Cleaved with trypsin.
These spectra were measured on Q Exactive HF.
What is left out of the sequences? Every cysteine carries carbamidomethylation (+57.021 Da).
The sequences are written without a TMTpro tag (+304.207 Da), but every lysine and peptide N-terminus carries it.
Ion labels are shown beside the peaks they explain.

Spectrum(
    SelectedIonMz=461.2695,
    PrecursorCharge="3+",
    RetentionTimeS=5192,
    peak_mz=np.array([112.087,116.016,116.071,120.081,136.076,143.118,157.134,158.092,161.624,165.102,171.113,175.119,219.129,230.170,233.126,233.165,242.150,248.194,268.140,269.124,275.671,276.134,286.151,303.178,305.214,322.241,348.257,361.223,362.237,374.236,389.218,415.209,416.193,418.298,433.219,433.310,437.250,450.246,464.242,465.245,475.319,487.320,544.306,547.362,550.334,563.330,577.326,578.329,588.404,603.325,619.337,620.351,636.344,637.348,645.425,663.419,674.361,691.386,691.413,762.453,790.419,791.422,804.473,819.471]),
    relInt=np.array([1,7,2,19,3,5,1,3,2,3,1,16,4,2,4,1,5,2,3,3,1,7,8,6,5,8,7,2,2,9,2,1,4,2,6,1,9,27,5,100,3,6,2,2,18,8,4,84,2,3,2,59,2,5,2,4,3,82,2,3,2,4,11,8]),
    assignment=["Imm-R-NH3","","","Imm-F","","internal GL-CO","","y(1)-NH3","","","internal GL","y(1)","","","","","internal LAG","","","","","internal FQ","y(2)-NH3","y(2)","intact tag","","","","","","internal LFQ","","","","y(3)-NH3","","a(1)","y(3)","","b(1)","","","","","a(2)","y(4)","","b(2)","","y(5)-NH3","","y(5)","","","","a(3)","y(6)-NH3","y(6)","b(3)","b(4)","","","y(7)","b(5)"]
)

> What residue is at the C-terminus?
R, that is, arginine.

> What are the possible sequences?
1. CLLAGLFQR (0.99)

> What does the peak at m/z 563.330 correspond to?
It is y(4) at m/z 563.330: the last 4 residues (LFQR), charge 1+.

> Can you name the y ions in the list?
y1, y2, y3, y4, y5, y6 and y7.